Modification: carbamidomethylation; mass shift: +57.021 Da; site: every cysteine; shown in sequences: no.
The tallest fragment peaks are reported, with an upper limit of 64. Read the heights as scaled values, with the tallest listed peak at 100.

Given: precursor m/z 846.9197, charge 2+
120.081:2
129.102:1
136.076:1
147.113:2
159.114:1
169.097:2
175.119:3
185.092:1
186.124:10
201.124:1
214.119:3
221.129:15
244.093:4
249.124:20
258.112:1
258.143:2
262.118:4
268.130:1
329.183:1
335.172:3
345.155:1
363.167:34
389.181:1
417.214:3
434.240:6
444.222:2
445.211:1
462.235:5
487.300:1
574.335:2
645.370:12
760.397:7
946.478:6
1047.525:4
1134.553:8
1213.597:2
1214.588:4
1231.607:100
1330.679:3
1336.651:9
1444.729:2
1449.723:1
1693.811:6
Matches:
  TFNVPSTWDASAQLR [near certain]
Modified residues: none
Theoretical neutral mass: 1691.8267 Da
Precursor mass error: -1.1 ppm
Share of listed intensity explained: 87%
Bond coverage: 11 of 14
Residues whose order the peaks leave open: T1-F2, A12-L14
Peak identities:
mz,ion
120.08,F immonium
175.12,y1
185.09,internal-PS
186.12,internal-NV-CO
214.12,internal-NV
221.13,a2
249.12,b2
262.12,internal-FN
335.17,a3
345.16,b3-H2O
363.17,b3
434.24,a4
444.22,b4-H2O
445.21,b4-NH3
462.24,b4
487.30,y4
574.34,y5
645.37,y6
760.40,y7
946.48,y8
1047.53,y9
1134.55,y10
1213.60,y11-H2O
1214.59,y11-NH3
1231.61,y11
1330.68,y12
1444.73,y13

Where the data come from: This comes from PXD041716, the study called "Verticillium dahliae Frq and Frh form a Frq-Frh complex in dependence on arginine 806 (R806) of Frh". The sample was prepared from Verticillium dahliae JR2. enzyme=trypsin. The mass spectrometer used for acquisition was Q Exactive HF. Multiply charged fragments may be listed at their singly charged m/z, since the data were charge-deconvoluted.